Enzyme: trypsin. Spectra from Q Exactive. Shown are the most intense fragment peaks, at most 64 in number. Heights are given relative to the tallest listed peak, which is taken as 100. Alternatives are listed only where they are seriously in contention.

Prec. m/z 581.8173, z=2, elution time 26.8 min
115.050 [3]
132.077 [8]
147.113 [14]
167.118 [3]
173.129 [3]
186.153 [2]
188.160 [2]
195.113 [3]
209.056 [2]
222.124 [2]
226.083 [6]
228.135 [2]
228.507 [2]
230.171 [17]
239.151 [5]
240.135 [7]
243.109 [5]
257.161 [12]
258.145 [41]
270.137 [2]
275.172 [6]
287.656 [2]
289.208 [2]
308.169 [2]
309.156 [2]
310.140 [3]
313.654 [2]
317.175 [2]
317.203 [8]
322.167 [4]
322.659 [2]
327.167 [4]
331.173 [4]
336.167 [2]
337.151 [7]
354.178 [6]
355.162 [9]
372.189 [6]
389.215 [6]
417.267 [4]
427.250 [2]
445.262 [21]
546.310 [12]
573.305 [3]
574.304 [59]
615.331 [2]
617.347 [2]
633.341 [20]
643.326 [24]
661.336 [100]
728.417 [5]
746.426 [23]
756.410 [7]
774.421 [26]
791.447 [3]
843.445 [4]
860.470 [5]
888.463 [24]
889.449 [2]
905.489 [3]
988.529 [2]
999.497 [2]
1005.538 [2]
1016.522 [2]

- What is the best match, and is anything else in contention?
  1. [TMT6plex]-NTESVEVR: 85%

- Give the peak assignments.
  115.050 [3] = unassigned
132.077 [8] = unassigned
147.113 [14] = unassigned
167.118 [3] = unassigned
173.129 [3] = unassigned
186.153 [2] = unassigned
188.160 [2] = unassigned
195.113 [3] = unassigned
209.056 [2] = unassigned
222.124 [2] = unassigned
226.083 [6] = unassigned
228.135 [2] = unassigned
228.507 [2] = unassigned
230.171 [17] = intact tag
239.151 [5] = unassigned
240.135 [7] = unassigned
243.109 [5] = unassigned
257.161 [12] = y2-NH3
258.145 [41] = unassigned
270.137 [2] = unassigned
275.172 [6] = unassigned
287.656 [2] = unassigned
289.208 [2] = unassigned
308.169 [2] = unassigned
309.156 [2] = unassigned
310.140 [3] = unassigned
313.654 [2] = unassigned
317.175 [2] = unassigned
317.203 [8] = unassigned
322.167 [4] = unassigned
322.659 [2] = unassigned
327.167 [4] = unassigned
331.173 [4] = unassigned
336.167 [2] = unassigned
337.151 [7] = unassigned
354.178 [6] = unassigned
355.162 [9] = unassigned
372.189 [6] = unassigned
389.215 [6] = unassigned
417.267 [4] = a2
427.250 [2] = b2-H2O
445.262 [21] = b2
546.310 [12] = a3
573.305 [3] = precursor-NH3++
574.304 [59] = b3
615.331 [2] = unassigned
617.347 [2] = unassigned
633.341 [20] = a4
643.326 [24] = b4-H2O
661.336 [100] = b4
728.417 [5] = unassigned
746.426 [23] = unassigned
756.410 [7] = unassigned
774.421 [26] = unassigned
791.447 [3] = unassigned
843.445 [4] = unassigned
860.470 [5] = unassigned
888.463 [24] = unassigned
889.449 [2] = b6
905.489 [3] = unassigned
988.529 [2] = unassigned
999.497 [2] = unassigned
1005.538 [2] = unassigned
1016.522 [2] = unassigned

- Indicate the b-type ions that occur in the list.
  b2, b3, b4 and b6.

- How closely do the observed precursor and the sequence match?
  Since the calculated m/z is 581.8169, the error works out to +0.7 ppm.